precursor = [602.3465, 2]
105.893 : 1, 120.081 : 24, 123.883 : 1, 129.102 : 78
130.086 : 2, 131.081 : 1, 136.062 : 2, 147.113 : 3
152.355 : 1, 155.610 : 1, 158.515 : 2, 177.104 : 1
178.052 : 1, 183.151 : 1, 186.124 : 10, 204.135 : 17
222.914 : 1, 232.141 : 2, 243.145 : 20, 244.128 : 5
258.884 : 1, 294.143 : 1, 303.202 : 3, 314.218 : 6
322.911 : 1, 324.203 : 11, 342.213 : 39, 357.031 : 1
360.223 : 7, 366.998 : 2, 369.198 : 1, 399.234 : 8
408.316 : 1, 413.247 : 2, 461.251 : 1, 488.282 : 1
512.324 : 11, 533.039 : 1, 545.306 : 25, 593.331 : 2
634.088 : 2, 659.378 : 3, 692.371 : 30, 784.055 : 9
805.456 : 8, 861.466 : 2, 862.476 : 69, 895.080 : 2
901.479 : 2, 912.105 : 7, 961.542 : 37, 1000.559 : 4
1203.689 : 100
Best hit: GGKVGLFGGAGVGK
Confidence: 99%
Chemical formula: C54H90N16O15
Theoretical neutral mass: 1202.6772 Da
Precursor mass error: +1.1 ppm
Measured neutral mass: 1202.678 Da
Order not shown by the fragments: G1-K3, G9-A10
Fragment matches:
105.893 : 1 (?), 120.081 : 24 (imm F), 123.883 : 1 (?), 129.102 : 78 (y1-18)
130.086 : 2 (y1-17), 131.081 : 1 (?), 136.062 : 2 (?), 147.113 : 3 (y1)
152.355 : 1 (?), 155.610 : 1 (?), 158.515 : 2 (?), 177.104 : 1 (?)
178.052 : 1 (?), 183.151 : 1 (?), 186.124 : 10 (y2-18), 204.135 : 17 (y2)
222.914 : 1 (?), 232.141 : 2 (?), 243.145 : 20 (b3), 244.128 : 5 (?)
258.884 : 1 (?), 294.143 : 1 (?), 303.202 : 3 (y3), 314.218 : 6 (a4)
322.911 : 1 (?), 324.203 : 11 (b4-18), 342.213 : 39 (b4), 357.031 : 1 (?)
360.223 : 7 (y4), 366.998 : 2 (?), 369.198 : 1 (?), 399.234 : 8 (b5)
408.316 : 1 (?), 413.247 : 2 (?), 461.251 : 1 (?), 488.282 : 1 (y6)
512.324 : 11 (?), 533.039 : 1 (?), 545.306 : 25 (y7), 593.331 : 2 (?)
634.088 : 2 (?), 659.378 : 3 (?), 692.371 : 30 (y8), 784.055 : 9 (?)
805.456 : 8 (y9), 861.466 : 2 (?), 862.476 : 69 (y10), 895.080 : 2 (?)
901.479 : 2 (b11), 912.105 : 7 (?), 961.542 : 37 (y11), 1000.559 : 4 (b12)
1203.689 : 100 (prec)

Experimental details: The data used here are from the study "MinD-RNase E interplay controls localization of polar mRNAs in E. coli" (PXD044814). This one is from Escherichia coli. The study asks which proteins localize E. coli mRNAs to the cell poles. Polar transcripts tagged with MS2 binding sites, or an untagged binding-site control, were expressed in a minicell-producing strain. Proteins bound to MS2-GFP were pulled down from purified minicells with anti-GFP and identified by LC-MS/MS. Conditions of this sample: strain: chi1488 (minicell-producing); material: minicells (cell poles); extract: anti-GFP pull-down of MS2-GFP-bound RNA, on-bead tryptic digest. Proteins were digested with trypsin. The instrument was Q Exactive Plus. Fragment peaks have been charge-reduced to 1+ wherever their charge could be determined.